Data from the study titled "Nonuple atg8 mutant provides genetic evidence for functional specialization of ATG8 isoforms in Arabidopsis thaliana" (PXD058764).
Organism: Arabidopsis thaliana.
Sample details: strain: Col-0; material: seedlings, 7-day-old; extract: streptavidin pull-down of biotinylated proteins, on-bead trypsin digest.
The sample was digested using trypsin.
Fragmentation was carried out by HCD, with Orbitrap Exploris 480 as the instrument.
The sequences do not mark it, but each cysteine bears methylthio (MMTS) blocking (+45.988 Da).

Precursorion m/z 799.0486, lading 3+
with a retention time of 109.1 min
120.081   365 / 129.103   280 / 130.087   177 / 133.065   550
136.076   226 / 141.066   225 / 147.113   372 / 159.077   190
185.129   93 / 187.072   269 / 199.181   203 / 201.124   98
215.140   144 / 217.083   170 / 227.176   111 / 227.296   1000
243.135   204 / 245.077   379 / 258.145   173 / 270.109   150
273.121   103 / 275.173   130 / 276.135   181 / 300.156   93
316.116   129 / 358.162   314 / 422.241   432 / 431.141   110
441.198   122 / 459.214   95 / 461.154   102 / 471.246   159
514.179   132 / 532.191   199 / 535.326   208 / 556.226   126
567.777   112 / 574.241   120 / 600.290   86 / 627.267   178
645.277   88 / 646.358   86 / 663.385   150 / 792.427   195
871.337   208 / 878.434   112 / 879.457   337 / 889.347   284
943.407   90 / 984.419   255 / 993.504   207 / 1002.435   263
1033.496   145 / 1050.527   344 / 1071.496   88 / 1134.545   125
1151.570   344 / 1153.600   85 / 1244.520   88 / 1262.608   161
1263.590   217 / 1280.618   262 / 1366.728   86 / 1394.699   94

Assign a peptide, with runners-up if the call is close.
#1 ADEDTIDELIETGNSEQIFQK (fairly confident)

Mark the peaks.
147.113 = y1, 275.173 = y2, 422.241 = y3, 535.326 = y4, 663.385 = y5, 792.427 = y6, 879.457 = y7, 993.504 = y8, 1050.527 = y9, 1151.570 = y10, 1280.618 = y11, 187.072 = b2, 316.116 = b3, 431.141 = b4, 532.191 = b5, 645.277 = b6, 889.347 = b8, 1002.435 = b9, 129.103 = y1-H2O, 130.087 = y1-NH3, 258.145 = y2-NH3, 646.358 = y5-NH3, 1033.496 = y9-NH3, 1134.545 = y10-NH3, 567.777 = y10-NH3++, 1262.608 = y11-H2O, 1263.590 = y11-NH3, 514.179 = b5-H2O, 627.267 = b6-H2O, 871.337 = b8-H2O, 984.419 = b9-H2O, 159.077 = a2, 199.181 = int. LI-CO, 215.140 = int. TI, 217.083 = int. DT, 227.176 = int. LI, 243.135 = int. EL, 245.077 = int. DE, 273.121 = int. TGN, 276.135 = int. FQ, 358.162 = int. IDE, 459.214 = int. EDTI, 461.154 = int. DEDT, 471.246 = int. IDEL, 120.081 = F immonium

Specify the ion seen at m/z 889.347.
m/z: 889.347 | Ion: b8 | Description: the first 8 residues (ADEDTIDE), charge 1+

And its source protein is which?
Syntaxin-132 (SYP132, Q8VZU2), residues 170 to 190 (shared; other genes: 1).

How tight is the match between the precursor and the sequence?
Computed m/z 799.0431, giving +6.9 ppm error.

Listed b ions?
b2, b3, b4, b5, b6, b8 and b9.